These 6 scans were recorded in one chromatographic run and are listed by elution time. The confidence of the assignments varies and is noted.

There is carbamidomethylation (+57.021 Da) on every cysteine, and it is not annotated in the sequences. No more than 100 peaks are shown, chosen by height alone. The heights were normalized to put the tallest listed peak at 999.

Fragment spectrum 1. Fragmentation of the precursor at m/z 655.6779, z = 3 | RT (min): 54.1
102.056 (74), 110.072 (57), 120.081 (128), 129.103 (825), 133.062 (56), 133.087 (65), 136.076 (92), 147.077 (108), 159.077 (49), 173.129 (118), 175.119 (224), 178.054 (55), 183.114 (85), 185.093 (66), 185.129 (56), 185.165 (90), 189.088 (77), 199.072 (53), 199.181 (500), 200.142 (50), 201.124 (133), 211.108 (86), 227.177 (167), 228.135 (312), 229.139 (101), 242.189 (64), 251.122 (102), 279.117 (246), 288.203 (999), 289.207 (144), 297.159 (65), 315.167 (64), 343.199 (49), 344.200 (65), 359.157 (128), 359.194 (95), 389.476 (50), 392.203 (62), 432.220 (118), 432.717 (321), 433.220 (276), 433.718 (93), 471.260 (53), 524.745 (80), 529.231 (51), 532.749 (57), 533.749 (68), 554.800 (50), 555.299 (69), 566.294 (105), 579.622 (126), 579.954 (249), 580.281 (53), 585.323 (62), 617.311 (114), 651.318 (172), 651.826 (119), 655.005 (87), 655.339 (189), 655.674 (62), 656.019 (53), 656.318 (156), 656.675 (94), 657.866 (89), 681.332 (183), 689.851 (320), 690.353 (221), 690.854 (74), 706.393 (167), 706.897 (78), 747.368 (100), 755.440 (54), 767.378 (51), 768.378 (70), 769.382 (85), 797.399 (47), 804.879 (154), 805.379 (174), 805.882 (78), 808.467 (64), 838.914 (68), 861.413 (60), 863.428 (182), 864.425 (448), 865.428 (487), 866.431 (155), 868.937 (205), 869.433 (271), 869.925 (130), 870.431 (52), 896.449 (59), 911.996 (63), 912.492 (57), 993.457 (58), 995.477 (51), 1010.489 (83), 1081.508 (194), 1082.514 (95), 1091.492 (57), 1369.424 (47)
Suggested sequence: LLKDDPSLANSKDYDLR via the M+2 peak
Estimated probability: 99%
Bonds covered: 11 of 16 | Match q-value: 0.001
What each peak is:
- 136.08: imm. Y
- 175.12: y1
- 199.18: a2
- 227.18: b2
- 288.20: y2
- 289.21: y2+i
- 359.16: internal-KDD
- 532.75: y9-NH3(2+)
- 566.29: y4
- 579.62: y15(3+)
- 579.95: y15(3+)+i
- 585.32: b5
- 617.31: y16(3+)
- 681.33: y5
- 689.85: y12(2+)
- 690.35: y12(2+)+i
- 690.85: y12(2+)+2i
- 747.37: y13(2+)
- 804.88: y14(2+)
- 805.38: y14(2+)+i
- 805.88: y14(2+)+2i
- 868.94: y15(2+)
- 869.43: y15(2+)+i
- 896.45: y7
- 993.46: y8-NH3
- 1010.49: y8

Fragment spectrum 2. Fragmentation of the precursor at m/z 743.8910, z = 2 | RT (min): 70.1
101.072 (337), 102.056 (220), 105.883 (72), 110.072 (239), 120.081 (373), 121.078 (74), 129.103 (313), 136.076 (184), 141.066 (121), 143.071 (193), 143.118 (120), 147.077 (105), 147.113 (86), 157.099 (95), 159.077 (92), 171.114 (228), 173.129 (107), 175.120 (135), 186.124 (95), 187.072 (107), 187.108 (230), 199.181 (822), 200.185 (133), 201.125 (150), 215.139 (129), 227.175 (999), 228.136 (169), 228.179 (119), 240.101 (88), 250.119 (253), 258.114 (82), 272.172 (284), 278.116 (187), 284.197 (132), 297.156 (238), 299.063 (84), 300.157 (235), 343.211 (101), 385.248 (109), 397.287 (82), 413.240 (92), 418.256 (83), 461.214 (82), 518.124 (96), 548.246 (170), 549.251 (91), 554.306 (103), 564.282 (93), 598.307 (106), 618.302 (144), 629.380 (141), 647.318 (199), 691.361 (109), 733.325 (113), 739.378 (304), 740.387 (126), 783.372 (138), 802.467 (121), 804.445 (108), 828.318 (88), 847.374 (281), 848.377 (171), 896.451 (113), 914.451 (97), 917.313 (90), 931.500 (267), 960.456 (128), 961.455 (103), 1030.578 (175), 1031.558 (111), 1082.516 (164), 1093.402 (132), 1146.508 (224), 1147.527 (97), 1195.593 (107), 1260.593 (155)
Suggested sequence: LLLGELNDQM[+15.9949]APR via the M+1 peak
Estimated probability: 99%
Bonds covered: 10 of 12 | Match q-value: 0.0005
What each peak is:
- 101.07: imm. Q
- 102.06: imm. E
- 175.12: y1
- 199.18: a2
- 200.19: a2+i
- 227.18: b2
- 228.18: b2+i
- 272.17: y2
- 284.20: internal-LLG
- 300.16: internal-LGE
- 343.21: y3
- 397.29: b4
- 413.24: internal-LLGE
- 554.31: y5-CH4SO
- 618.30: y5
- 733.33: y6
- 783.37: y7-CH4SO
- 847.37: y7
- 848.38: y7+i
- 960.46: y8
- 961.46: y8+i
- 1082.52: y10-CH4SO
- 1146.51: y10

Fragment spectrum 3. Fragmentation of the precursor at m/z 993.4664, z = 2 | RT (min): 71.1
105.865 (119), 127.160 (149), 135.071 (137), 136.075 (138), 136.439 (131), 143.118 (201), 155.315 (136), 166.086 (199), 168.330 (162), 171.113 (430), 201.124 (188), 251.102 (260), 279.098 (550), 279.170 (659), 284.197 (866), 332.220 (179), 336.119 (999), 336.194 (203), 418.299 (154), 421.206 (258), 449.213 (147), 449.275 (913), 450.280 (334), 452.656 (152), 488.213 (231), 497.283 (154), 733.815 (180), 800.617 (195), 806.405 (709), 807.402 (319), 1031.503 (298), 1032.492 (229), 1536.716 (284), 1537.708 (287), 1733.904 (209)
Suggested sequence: DYGIPSYGTPQPPYQSSK via the M+1 peak
Estimated probability: 75%
Alternative assignments: something else, probability 25%
What each peak is:
- 136.08: imm. Y
- 251.10: a2
- 279.10: b2
- 336.12: b3
- 806.41: y7
- 807.40: y7+i
- 1031.50: y9
- 1536.72: b14
- 1537.71: b14+i

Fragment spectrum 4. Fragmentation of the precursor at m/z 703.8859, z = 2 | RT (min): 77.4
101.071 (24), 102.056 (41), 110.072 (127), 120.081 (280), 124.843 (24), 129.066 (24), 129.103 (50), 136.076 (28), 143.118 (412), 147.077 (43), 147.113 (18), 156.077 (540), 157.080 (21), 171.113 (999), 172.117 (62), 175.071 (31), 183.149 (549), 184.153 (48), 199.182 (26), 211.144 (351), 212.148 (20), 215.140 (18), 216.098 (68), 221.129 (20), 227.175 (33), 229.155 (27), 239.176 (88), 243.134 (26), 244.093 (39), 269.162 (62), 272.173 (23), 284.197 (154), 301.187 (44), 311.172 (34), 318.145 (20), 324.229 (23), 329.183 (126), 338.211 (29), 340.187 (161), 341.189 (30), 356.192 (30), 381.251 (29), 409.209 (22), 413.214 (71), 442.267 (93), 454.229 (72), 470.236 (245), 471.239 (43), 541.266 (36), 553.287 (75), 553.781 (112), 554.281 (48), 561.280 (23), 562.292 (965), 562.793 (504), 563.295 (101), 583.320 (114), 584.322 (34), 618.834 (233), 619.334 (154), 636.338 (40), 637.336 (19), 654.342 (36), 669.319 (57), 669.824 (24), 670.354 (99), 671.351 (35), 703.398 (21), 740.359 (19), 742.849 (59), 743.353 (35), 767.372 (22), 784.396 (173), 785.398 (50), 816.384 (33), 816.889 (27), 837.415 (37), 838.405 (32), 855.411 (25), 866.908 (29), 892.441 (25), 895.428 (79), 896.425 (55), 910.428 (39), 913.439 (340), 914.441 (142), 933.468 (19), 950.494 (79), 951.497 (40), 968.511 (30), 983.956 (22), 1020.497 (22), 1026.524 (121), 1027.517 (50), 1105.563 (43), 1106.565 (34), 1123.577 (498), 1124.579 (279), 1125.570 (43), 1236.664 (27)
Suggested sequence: AVLPIENSLGGSIH
Estimated probability: 99%
Bonds covered: 12 of 13 | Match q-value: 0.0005
What each peak is:
- 102.06: imm. E
- 110.07: imm. H
- 143.12: a2
- 156.08: y1
- 157.08: y1+i
- 171.11: b2
- 172.12: b2+i
- 183.15: internal-LP-CO
- 184.15: internal-LP-CO+i
- 211.14: internal-LP
- 212.15: internal-LP+i
- 215.14: internal-IE-CO
- 216.10: internal-EN-CO
- 243.13: internal-IE
- 244.09: internal-EN
- 269.16: y2
- 284.20: b3
- 324.23: internal-LPI
- 340.19: internal-PIE
- 341.19: internal-PIE+i
- 356.19: y3
- 381.25: b4
- 413.21: y4
- 454.23: internal-PIEN
- 470.24: y5
- 471.24: y5+i
- 541.27: internal-PIENS
- 553.29: y11-H2O(2+)
- 553.78: y11-NH3(2+)
- 554.28: y11-NH3(2+)+i
- 562.29: y11(2+)
- 562.79: y11(2+)+i
- 563.30: y11(2+)+2i
- 583.32: y6
- 584.32: y6+i
- 618.83: y12(2+)
- 619.33: y12(2+)+i
- 670.35: y7
- 671.35: y7+i
- 767.37: y8-NH3
- 784.40: y8
- 785.40: y8+i
- 895.43: y9-H2O
- 896.43: y9-H2O+i
- 913.44: y9
- 914.44: y9+i
- 1026.52: y10
- 1105.56: y11-H2O
- 1106.57: y11-H2O+i
- 1123.58: y11
- 1124.58: y11+i
- 1236.66: y12

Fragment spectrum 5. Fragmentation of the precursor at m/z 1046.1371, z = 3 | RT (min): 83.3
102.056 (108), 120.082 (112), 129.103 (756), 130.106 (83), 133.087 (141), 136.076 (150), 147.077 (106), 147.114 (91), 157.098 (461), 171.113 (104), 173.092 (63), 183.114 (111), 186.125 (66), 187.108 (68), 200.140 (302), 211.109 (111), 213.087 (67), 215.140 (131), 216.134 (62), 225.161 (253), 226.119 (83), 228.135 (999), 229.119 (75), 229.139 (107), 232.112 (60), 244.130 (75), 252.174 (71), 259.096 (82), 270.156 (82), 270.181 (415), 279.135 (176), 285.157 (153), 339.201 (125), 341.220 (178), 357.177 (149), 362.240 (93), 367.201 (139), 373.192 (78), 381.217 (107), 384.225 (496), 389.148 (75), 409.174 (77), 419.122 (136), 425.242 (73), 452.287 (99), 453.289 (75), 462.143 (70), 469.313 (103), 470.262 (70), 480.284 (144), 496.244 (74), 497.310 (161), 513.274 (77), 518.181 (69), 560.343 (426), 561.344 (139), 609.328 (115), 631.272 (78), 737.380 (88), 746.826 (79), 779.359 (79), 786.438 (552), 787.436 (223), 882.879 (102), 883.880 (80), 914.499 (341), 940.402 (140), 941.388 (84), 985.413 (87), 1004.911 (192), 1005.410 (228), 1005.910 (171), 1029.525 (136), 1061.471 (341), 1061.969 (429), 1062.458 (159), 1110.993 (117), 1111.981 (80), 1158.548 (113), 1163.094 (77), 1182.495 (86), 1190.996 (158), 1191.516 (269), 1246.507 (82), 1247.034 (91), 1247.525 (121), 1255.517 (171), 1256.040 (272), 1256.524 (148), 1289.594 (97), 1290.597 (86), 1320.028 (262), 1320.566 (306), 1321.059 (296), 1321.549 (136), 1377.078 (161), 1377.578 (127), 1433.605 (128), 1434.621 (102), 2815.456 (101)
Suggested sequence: GVINLEECVIEDASDSDMEDGAPEPTSKK via the M+1 peak
Estimated probability: 99%
Bonds covered: 19 of 28 | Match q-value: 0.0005
What each peak is:
- 102.06: imm. E
- 129.10: a2
- 130.11: a2+i
- 147.11: y1
- 157.10: b2
- 200.14: internal-IN-CO
- 216.13: internal-SK
- 226.12: internal-GAP
- 228.14: internal-IN
- 229.14: internal-IN+i
- 252.17: b3-H2O
- 270.18: b3
- 341.22: internal-INL
- 357.18: internal-NLE
- 362.24: y3
- 367.20: b4-NH3
- 373.19: internal-CVI
- 384.23: b4
- 389.15: internal-ECV
- 419.12: internal-EEC
- 469.31: a5
- 470.26: internal-INLE
- 480.28: b5-NH3
- 497.31: b5
- 560.34: y5
- 561.34: y5+i
- 609.33: b6-NH3
- 737.38: b7-H2O
- 786.44: y7
- 787.44: y7+i
- 882.88: y17(2+)
- 914.50: y9
- 940.40: y18(2+)
- 1004.91: y19(2+)
- 1005.41: y19(2+)+i
- 1005.91: y19(2+)+2i
- 1029.53: y10
- 1061.47: y20(2+)
- 1061.97: y20(2+)+i
- 1110.99: y21(2+)
- 1158.55: y11
- 1182.50: y22-NH3(2+)
- 1191.00: y22(2+)
- 1246.51: y23-H2O(2+)
- 1247.03: y23-NH3(2+)
- 1247.53: y23-NH3(2+)+i
- 1255.52: y23(2+)
- 1289.59: y12
- 1290.60: y12+i
- 1320.03: y24(2+)
- 1433.61: y26(2+)

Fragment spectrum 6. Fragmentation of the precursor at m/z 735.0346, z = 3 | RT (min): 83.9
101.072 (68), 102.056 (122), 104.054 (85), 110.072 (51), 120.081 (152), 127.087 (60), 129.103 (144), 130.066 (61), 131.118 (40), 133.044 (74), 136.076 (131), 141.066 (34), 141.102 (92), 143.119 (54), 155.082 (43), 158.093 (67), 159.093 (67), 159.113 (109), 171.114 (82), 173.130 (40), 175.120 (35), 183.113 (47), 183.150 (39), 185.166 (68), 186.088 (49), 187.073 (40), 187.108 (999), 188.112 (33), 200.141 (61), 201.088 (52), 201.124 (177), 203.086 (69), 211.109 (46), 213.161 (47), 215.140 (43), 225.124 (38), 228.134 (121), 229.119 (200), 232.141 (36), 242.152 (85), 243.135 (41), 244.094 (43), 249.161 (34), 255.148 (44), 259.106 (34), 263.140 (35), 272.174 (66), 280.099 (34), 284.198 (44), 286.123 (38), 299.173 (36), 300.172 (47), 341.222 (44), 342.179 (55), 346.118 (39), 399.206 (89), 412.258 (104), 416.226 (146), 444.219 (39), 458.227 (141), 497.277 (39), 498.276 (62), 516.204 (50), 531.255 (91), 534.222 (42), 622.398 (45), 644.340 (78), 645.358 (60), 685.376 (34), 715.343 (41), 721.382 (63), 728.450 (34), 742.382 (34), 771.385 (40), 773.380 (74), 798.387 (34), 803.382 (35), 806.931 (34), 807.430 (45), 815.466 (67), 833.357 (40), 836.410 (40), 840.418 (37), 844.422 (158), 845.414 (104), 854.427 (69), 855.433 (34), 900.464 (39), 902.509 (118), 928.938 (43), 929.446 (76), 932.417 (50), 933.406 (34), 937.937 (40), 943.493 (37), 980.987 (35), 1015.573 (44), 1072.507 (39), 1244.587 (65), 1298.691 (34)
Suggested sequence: EVVPGM[+15.9949]IVTGMEVAEIDGSPR via the M+1 peak
Estimated probability: 80%
Alternative assignments: EVVPGMIVTGM[+15.9949]EVAEIDGSPR via the M+1 peak, probability 20%
What each peak is, assuming the first:
- 102.06: a1
- 104.05: imm. M
- 158.09: y1-NH3
- 175.12: y1
- 201.12: a2
- 211.11: b2-H2O
- 229.12: b2
- 255.15: y2-NH3
- 272.17: y2
- 342.18: y3-NH3
- 399.21: y4-NH3
- 416.23: y4
- 531.26: y5
- 644.34: y6
- 742.38: b7
- 773.38: y7
- 844.42: y8
- 928.94: y18-H2O(2+)
- 929.45: y18-NH3(2+)
- 943.49: y9

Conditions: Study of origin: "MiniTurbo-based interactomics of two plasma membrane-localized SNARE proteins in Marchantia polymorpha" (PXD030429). The sample originates from Marchantia polymorpha. Proteins were proteolysed with trypsin. The mass spectrometer used was Q Exactive, with HCD as the fragmentation method.